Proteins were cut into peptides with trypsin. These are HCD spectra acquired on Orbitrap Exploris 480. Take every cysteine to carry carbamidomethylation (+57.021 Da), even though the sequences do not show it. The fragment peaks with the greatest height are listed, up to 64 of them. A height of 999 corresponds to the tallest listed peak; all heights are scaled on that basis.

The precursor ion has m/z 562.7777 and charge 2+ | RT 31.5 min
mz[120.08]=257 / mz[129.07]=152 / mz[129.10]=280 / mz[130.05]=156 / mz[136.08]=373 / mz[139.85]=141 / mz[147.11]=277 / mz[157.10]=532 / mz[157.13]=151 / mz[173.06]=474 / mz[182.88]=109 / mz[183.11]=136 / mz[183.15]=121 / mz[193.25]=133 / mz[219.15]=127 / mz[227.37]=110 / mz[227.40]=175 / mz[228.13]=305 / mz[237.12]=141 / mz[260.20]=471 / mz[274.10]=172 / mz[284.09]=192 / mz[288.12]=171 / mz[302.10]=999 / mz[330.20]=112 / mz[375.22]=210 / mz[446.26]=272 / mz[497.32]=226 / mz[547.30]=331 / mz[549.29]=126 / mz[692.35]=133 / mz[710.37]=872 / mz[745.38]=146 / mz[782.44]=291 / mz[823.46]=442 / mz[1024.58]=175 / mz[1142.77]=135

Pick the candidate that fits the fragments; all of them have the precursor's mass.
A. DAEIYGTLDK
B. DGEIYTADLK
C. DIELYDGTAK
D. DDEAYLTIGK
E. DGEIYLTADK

The answer is B, DGEIYTADLK.

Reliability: 0.99
Fragment annotation: y1-H2O at 129.10, immonium Y at 136.08, y1 at 147.11, b2 at 173.06, y2 at 260.20, a3 at 274.10, b3-H2O at 284.09, internal TAD at 288.12, b3 at 302.10, y3 at 375.22, y4 at 446.26, y5 at 547.30, y6-H2O at 692.35, y6 at 710.37, y7 at 823.46